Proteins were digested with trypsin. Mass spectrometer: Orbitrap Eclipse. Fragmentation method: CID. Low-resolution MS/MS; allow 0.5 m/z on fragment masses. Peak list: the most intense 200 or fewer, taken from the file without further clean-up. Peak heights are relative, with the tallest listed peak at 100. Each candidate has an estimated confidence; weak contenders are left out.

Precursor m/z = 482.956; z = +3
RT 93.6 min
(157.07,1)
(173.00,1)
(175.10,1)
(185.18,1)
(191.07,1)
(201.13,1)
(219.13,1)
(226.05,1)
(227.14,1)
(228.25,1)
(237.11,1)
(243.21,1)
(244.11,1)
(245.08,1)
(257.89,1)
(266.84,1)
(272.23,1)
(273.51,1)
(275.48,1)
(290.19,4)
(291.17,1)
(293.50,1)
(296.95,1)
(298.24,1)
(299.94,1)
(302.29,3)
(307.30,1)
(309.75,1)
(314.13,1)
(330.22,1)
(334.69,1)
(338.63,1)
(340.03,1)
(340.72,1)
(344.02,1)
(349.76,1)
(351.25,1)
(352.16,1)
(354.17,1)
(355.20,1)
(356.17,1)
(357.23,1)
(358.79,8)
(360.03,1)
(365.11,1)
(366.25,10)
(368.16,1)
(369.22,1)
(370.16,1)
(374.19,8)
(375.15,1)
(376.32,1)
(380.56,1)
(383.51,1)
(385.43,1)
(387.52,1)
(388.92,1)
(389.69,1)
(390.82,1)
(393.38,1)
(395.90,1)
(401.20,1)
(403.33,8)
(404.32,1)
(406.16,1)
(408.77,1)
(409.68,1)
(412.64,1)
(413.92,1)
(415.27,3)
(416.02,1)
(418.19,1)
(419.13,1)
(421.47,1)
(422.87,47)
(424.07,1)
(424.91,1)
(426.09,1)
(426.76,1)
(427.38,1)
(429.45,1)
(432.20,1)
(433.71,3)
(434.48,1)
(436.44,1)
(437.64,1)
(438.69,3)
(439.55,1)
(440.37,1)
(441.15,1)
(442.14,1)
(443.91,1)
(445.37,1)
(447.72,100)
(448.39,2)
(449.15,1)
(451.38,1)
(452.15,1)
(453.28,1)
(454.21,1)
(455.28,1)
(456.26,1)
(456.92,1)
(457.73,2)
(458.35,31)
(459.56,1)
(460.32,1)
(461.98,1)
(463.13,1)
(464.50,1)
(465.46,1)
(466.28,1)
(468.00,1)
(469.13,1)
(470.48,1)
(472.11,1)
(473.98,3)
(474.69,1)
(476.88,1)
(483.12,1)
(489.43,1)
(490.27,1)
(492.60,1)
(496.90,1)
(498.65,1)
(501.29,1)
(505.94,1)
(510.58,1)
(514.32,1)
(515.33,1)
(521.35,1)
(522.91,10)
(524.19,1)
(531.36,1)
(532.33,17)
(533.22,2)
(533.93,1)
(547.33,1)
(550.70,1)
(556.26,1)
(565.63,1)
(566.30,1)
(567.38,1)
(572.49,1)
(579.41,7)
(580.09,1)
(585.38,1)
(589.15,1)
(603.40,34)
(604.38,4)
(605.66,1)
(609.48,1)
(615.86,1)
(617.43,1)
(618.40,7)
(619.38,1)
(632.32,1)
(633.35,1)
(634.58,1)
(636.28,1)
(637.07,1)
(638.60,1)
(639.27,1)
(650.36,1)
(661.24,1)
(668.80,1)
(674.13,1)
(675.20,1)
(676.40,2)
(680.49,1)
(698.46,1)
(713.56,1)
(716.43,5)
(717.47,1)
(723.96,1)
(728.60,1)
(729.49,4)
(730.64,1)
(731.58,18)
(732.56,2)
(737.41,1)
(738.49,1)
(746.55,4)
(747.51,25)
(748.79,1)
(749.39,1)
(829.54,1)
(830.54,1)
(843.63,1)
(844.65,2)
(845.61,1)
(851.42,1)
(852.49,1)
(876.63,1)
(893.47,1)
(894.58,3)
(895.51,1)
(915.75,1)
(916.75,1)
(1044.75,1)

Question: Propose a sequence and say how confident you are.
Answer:
1. (+304.21)-ALELIAEIDR (99%)

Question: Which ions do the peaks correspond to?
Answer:
* 290.19 = y(2)
* 302.29 = y(5)^2
* 358.79 = y(6)^2
* 366.25 = b(4)^2
* 403.33 = y(3)
* 404.32 = y(3) isotope
* 415.27 = y(7)^2
* 422.87 = b(5)^2
* 458.35 = b(6)^2
* 522.91 = b(7)^2
* 532.33 = y(4)
* 533.22 = y(4) isotope
* 579.41 = b(8)^2
* 603.40 = y(5)
* 604.38 = y(5) isotope
* 618.40 = b(3)
* 619.38 = b(3) isotope
* 716.43 = y(6)
* 717.47 = y(6) isotope
* 731.58 = b(4)
* 732.56 = b(4) isotope
* 844.65 = b(5)
* 845.61 = b(5) isotope

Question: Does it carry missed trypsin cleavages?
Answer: None were missed.

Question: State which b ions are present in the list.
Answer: b3, b4, b5, b6, b7 and b8.

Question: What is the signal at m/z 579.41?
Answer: The signal at m/z 579.41 is annotated b(8)^2: the first 8 residues (ALELIAEI), charge 2+.

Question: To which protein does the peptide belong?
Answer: Superoxide dismutase, Ni (sodN, A0A5P2DQP4), residues 114 to 123.